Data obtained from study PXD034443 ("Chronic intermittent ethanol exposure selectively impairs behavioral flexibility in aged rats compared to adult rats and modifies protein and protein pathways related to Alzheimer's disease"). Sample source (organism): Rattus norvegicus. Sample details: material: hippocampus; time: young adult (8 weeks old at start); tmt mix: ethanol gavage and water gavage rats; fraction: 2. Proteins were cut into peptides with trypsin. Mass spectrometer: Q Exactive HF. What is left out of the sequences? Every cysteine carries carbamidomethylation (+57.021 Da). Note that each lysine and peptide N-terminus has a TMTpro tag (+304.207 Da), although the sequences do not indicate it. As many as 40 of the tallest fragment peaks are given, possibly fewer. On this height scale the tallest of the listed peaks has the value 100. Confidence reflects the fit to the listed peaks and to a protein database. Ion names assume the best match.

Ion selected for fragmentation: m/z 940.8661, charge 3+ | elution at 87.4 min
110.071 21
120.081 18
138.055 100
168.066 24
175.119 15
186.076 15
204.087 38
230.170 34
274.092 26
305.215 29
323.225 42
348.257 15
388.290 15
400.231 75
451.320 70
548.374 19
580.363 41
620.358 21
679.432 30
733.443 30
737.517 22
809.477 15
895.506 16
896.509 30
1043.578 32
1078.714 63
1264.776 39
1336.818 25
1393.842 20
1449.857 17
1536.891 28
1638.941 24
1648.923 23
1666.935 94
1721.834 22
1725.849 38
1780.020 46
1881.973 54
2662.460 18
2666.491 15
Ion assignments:
ion	m/z
y1	451.320
y2	580.363
y3	679.432
y5	895.506
b1	737.517
b4	1078.714
b6	1264.776
b9	1449.857
b10	1536.891
y14-NH3	1725.849
imm. F	120.081
tag ion	305.215
Putative peptide: KLLDGEAGGSELFSEVEK
Probability correct: 0.99
Monoisotopic mass: 2819.5738 Da | Explained intensity: 31% | Bonds covered: 9 of 17 | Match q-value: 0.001 | Observed mass: 2819.576 Da | Order not shown by the fragments: L2-D4, G5-E6, A7-G9, E11-F13, S14-E15